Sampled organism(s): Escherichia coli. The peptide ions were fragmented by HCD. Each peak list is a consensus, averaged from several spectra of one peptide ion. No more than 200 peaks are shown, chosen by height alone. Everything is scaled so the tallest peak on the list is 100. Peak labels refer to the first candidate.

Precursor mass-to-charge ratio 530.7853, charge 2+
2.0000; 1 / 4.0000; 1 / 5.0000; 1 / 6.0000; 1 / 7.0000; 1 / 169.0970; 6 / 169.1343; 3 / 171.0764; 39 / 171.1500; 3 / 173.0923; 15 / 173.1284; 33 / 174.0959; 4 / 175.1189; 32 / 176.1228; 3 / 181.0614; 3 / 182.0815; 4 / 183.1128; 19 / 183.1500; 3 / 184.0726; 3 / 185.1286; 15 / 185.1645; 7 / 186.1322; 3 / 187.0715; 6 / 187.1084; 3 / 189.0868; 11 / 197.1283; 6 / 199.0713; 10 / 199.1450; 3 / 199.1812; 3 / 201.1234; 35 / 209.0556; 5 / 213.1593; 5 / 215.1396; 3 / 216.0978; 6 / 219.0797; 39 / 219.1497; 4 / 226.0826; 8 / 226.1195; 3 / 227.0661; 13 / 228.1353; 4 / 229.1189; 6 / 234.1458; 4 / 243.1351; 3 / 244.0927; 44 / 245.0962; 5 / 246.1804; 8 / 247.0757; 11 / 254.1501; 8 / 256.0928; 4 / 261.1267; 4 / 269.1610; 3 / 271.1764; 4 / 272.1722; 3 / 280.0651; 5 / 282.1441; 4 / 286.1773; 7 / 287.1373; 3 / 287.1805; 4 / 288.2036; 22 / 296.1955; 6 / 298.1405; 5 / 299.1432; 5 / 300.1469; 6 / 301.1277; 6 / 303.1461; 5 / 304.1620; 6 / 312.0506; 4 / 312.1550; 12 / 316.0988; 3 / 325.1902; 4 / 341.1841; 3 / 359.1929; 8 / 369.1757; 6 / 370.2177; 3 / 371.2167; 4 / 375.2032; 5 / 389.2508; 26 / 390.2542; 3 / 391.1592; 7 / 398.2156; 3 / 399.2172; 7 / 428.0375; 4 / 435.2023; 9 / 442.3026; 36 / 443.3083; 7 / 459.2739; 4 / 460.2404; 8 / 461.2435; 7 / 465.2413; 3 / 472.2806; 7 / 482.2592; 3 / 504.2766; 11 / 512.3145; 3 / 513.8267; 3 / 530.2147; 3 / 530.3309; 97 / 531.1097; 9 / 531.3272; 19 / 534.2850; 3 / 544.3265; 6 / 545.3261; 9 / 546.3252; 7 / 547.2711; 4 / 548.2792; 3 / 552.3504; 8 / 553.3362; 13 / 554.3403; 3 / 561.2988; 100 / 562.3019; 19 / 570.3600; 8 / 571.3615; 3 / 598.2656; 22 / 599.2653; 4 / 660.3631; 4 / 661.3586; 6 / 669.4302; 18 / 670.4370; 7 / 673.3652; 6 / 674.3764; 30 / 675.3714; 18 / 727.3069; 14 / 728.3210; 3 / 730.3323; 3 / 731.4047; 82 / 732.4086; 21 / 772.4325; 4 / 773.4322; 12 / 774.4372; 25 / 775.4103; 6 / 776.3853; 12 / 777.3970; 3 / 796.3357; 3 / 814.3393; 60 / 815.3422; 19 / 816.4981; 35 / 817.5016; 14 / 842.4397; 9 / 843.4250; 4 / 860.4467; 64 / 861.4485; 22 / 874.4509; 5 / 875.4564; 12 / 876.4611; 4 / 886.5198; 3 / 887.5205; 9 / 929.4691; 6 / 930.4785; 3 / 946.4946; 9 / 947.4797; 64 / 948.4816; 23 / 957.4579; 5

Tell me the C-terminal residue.
That is arginine (R).

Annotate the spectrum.
173.1284 a2 | 175.1189 y1 | 176.1228 y1 13C | 183.1128 b2-H2O | 187.0715 int(EG) | 197.1283 int(TL-H2O) | 201.1234 b2 | 215.1396 int(TL) | 228.1353 int(GIG) | 271.1764 y2-NH3 | 288.2036 y2 | 312.1550 b3-H2O | 369.1757 b4-H2O | 389.2508 y3 | 390.2542 y3 13C | 465.2413 y9-H2O++ | 482.2592 b5-H2O | 504.2766 y4 | 561.2988 y5 | 562.3019 y5 13C | 674.3764 y6 | 675.3714 y6 13C | 731.4047 y7 | 732.4086 y7 13C | 842.4397 y8-H2O | 843.4250 y8-NH3 | 860.4467 y8 | 861.4485 y8 13C | 929.4691 y9-H2O | 930.4785 y9-H2O 13C | 947.4797 y9 | 948.4816 y9 13C

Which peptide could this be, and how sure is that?
LSEGIGDTLR
Confidence: 0.99

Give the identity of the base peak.
The peak at m/z 561.2988 is assigned to y5, which represents the last 5 residues (GDTLR), charge 1+.

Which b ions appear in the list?
b2.

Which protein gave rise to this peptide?
4-hydroxy-3-methylbut-2-en-1-yl diphosphate synthase (flavodoxin) (ispG, P62620), residues 228 to 237.